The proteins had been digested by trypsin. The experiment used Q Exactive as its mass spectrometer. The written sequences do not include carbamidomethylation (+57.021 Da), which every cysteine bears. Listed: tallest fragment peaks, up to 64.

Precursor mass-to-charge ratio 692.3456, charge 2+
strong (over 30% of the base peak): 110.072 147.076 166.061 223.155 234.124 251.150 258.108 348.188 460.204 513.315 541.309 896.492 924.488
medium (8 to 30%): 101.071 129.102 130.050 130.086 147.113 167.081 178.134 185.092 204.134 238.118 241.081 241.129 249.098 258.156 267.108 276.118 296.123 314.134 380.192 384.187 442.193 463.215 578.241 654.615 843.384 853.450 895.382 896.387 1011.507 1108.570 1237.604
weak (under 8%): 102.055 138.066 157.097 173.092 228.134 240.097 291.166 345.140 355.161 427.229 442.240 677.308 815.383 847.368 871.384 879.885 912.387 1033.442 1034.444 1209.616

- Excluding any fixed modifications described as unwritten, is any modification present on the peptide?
  None to report.

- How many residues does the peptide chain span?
  Length: 14 residues.

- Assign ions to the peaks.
  147.08 y1 +Q, 276.12 y2 +E, 460.20 y4 +PS, 843.38 y9, 258.16 b2 +TR, 442.24 b4 +PS, 541.31 b5 +V, 853.45 b9, 427.23 b9++, 924.49 b10 +A, 1108.57 b12 +PS, 1237.60 b13 +E, 130.05 y1-NH3, 258.11 y2-H2O, 345.14 y3-H2O, 442.19 y4-H2O, 241.13 b2-NH3, 513.32 a5, 896.49 a10, 1209.62 a13, 296.12 int PSE-H2O, 314.13 int PSE, 384.19 int PTGGA, 101.07 immonium Q, 102.06 immonium E

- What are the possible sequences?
  - TRPSVPTGGAPSEQ (0.99)
Another precursor seems to contribute: LHETAAM[Oxidation]AAQHSMVDDGSGK/3 at m/z 691.31, with 147.11 y1, 204.13 y2, 251.15 b2, 291.17 y3, 348.19 y4, 380.19 b3, 463.22 y5, 578.24 y6, 677.31 y7, 895.38 y9